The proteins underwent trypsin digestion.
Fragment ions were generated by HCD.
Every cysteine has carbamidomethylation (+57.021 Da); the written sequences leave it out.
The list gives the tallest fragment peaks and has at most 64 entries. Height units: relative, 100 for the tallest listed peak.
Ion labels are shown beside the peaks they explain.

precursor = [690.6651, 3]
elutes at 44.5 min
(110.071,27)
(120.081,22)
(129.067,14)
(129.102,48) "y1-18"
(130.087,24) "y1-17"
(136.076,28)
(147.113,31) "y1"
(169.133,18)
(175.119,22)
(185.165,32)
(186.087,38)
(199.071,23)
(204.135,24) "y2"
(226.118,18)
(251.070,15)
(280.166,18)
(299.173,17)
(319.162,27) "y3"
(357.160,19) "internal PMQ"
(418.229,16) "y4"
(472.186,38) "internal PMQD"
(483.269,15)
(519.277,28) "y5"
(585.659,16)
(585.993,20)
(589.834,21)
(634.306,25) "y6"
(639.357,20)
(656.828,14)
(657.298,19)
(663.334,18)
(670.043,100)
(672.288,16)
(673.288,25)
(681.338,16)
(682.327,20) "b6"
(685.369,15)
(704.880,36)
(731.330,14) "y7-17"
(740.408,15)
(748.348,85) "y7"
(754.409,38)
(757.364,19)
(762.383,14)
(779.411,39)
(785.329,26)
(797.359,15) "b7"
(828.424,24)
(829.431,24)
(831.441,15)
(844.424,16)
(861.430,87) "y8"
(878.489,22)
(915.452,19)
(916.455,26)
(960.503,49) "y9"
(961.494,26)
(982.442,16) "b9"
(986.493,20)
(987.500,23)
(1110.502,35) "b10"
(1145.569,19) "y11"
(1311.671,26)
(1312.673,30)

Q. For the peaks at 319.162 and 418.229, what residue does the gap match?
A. A difference of 99.067 is observed; it matches valine (V), residue mass 99.068.

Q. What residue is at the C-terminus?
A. Lysine, K.

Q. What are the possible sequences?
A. EPVPMQDQGQVLNDTVDGK [99%]

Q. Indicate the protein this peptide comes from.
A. Ras GTPase-activating protein 1 (Rasa1, E9PYG6, Mus musculus), residues 430 to 448.

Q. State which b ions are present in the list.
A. b6, b7, b9 and b10.